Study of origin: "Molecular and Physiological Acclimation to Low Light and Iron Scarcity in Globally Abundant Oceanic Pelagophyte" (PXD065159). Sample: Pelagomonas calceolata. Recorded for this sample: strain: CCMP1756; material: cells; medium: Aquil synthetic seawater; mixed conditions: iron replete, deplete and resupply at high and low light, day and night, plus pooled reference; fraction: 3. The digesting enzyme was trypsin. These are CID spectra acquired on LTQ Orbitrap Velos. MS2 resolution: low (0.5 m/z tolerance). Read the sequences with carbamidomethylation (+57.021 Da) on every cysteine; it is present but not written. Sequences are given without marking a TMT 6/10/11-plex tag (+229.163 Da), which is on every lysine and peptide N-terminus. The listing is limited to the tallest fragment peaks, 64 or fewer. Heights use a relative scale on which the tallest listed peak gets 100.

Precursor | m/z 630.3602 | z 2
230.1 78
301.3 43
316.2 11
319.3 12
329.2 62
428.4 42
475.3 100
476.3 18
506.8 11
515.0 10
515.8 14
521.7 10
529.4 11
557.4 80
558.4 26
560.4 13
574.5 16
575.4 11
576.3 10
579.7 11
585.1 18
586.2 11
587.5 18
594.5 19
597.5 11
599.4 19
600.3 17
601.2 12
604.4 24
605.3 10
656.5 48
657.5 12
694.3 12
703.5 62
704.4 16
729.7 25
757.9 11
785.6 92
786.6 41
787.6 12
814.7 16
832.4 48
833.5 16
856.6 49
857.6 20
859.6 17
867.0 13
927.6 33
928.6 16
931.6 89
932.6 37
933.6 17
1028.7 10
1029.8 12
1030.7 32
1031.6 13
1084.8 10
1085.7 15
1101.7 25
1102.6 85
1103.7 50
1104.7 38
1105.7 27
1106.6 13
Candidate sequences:
* VVEVEAATGR | high
PTMs: only the fixed ones; Intensity explained: 57%; Bond coverage: 9 of 9; Precursor neutral mass: 1258.706 Da; Order not shown by the fragments: none
Marked peaks:
m/z 475.3: y5
m/z 785.6: b5
m/z 931.6: y9
m/z 557.4: b3
m/z 703.5: y7
m/z 329.2: b1
m/z 856.6: b6
m/z 656.5: b4
m/z 832.4: y8
m/z 301.3: a1
m/z 428.4: b2
m/z 786.6: b5 isotope
m/z 932.6: y9 isotope
m/z 927.6: b7
m/z 558.4: b3 isotope
m/z 604.4: y6
m/z 857.6: b6 isotope
m/z 476.3: y5 isotope
m/z 928.6: b7 isotope
m/z 833.5: y8 isotope
m/z 704.4: y7 isotope
m/z 1085.7: b9
m/z 657.5: b4 isotope
m/z 529.4: a3
m/z 605.3: y6 isotope
m/z 1028.7: b8